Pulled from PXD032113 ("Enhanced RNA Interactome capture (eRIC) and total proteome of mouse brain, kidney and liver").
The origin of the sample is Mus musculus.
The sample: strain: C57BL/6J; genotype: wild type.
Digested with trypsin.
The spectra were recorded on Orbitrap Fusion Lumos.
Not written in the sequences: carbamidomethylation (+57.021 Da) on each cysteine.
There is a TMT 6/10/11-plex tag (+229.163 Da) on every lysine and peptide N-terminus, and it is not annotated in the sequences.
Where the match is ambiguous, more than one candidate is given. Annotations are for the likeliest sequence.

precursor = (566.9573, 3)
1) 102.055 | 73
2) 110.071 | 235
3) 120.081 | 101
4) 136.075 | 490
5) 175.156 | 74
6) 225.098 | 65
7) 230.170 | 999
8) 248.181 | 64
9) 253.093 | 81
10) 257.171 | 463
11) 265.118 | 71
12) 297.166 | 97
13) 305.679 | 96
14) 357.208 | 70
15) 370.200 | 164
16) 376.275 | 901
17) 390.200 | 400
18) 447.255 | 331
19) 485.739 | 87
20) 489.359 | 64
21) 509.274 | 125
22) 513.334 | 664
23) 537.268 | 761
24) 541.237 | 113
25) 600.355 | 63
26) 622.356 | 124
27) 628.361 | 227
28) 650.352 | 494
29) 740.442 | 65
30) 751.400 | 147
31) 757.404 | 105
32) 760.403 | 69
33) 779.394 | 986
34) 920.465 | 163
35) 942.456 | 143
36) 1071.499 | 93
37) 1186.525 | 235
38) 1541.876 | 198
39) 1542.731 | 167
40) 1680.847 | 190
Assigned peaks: 102.055 imm E, 110.071 imm H, 120.081 imm F, 136.075 imm Y, 225.098 internal DH-CO, 230.170 tag ion, 253.093 internal DH, 257.171 y2 2+, 305.679 y3-H2O 2+, 370.200 y4-H2O 2+, 376.275 y1, 390.200 b1, 509.274 a2, 513.334 y2, 537.268 b2, 622.356 a3, 628.361 y3, 650.352 b3, 751.400 a4, 757.404 y4, 779.394 b4, 920.465 y5, 942.456 b5, 1071.499 b6, 1186.525 b7
Sequence: CFLEYEDHK [0.99]
Theoretical neutral mass: 1697.8489 Da
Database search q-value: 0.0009
Neutral mass: 1697.850 Da